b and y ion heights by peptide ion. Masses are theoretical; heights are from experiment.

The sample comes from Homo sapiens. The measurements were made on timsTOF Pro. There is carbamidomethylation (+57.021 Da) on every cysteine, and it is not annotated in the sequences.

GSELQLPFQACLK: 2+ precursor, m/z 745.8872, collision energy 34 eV
274.10 37 (b3+)
387.19 37 (b4+)
420.23 47 (y3+)
491.26 61 (y4+)
515.25 24 (b5+)
619.32 8 (y5+)
628.33 84 (b6+)
725.38 54 (b7+)
766.39 45 (y6+)
863.44 100 (y7+)
976.53 34 (y8+)
1104.59 39 (y9+)

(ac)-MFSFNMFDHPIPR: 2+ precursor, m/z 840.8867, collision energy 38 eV
272.17 42 (y2+)
321.13 47 (b2+)
385.26 23 (y3+)
408.16 62 (b3+)
482.31 100 (y4+)
555.23 61 (b4+)
619.37 72 (y5+)
669.27 19 (b5+)
734.39 23 (y6+)
800.31 19 (b6+)
881.46 9 (y7+)
1012.50 44 (y8+)
1126.55 34 (y9+)
1199.46 38 (b9+)
1273.61 17 (y10+)
1296.52 18 (b10+)
1360.65 9 (y11+)
1409.60 20 (b11+)
1507.72 31 (y12+)

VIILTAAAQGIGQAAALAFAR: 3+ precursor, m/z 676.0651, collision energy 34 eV
246.16 57 (y2+)
326.24 84 (b3+)
393.22 10 (y3+)
464.26 53 (y4+)
488.27 100 (y10++)
540.38 50 (b5+)
577.35 55 (y5+)
611.41 38 (b6+)
648.38 48 (y6+)
682.45 24 (b7+)
708.39 39 (y15++)
719.42 47 (y7+)
753.49 41 (b8+)
790.46 20 (y8+)
881.55 24 (b9+)
918.52 36 (y9+)
938.57 29 (b10+)
975.54 36 (y10+)
1088.62 60 (y11+)
1145.64 9 (y12+)
1415.78 9 (y15+)

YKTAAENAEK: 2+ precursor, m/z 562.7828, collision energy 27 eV
292.17 100 (b2+)
393.21 66 (b3+)
461.24 67 (y4+)
535.29 58 (b5+)
590.28 58 (y5+)
661.32 70 (y6+)
732.35 61 (y7+)
833.40 44 (y8+)